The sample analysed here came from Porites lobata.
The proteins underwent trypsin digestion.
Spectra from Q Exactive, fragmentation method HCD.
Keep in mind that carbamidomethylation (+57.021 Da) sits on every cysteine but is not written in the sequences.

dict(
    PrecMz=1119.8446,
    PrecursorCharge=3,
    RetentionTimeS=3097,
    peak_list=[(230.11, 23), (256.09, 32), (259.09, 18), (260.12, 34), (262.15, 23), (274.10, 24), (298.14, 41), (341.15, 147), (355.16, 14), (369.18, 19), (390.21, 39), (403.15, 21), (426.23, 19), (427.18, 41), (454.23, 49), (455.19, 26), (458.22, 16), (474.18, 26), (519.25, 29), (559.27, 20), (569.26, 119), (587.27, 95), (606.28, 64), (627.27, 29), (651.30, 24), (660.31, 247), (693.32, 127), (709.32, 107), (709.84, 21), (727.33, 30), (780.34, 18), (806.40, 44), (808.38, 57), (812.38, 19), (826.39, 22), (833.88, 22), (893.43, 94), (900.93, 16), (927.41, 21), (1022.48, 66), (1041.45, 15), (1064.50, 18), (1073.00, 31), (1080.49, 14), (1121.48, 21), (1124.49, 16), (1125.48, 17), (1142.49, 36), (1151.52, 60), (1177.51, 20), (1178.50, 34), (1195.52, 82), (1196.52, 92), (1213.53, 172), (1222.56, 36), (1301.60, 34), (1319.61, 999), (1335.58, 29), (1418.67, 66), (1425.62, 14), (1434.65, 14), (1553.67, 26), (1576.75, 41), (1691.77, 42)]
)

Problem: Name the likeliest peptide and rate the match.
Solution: IASGEEPQDNTAPDQIDGTVPAEESLSSEQSR (99%)

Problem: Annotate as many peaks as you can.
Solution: 256.09 = internal-SGE-H2O | 259.09 = internal-EE | 262.15 = y2 | 274.10 = internal-SGE | 298.14 = internal-PAE | 341.15 = internal-PQD | 355.16 = internal-EPQ | 390.21 = y3 | 403.15 = internal-SGEE | 427.18 = internal-PAEE | 454.23 = internal-PDQI | 455.19 = internal-PQDN | 458.22 = b5 | 519.25 = y4 | 559.27 = a6 | 569.26 = b6-H2O | 587.27 = b6 | 606.28 = y5 | 627.27 = internal-PQDNTA | 651.30 = y12-H2O 2+ | 660.31 = y12 2+ | 693.32 = y6 | 709.84 = y13 2+ | 806.40 = y7 | 812.38 = b8 | 893.43 = y8 | 927.41 = b9 | 1022.48 = y9 | 1041.45 = b10 | 1073.00 = y20 2+ | 1124.49 = b11-H2O | 1125.48 = b11-NH3 | 1142.49 = b11 | 1151.52 = y10 | 1195.52 = b12-H2O | 1196.52 = b12-NH3 | 1213.53 = b12 | 1222.56 = y11 | 1301.60 = y12-H2O | 1319.61 = y12 | 1418.67 = y13 | 1425.62 = b14 | 1553.67 = b15 | 1576.75 = y15 | 1691.77 = y16

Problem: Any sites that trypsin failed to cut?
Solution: Count: 0.

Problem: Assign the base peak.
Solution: m/z 1319.61 is labelled y12, which refers to the last 12 residues (PAEESLSSEQSR), charge 1+.

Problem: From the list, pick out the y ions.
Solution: y2, y3, y4, y5, y6, y7, y8, y9, y10, y11, y12, y13, y15, y16 and y20.

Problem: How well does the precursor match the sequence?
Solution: Calc. m/z 1119.8449, error -0.2 ppm.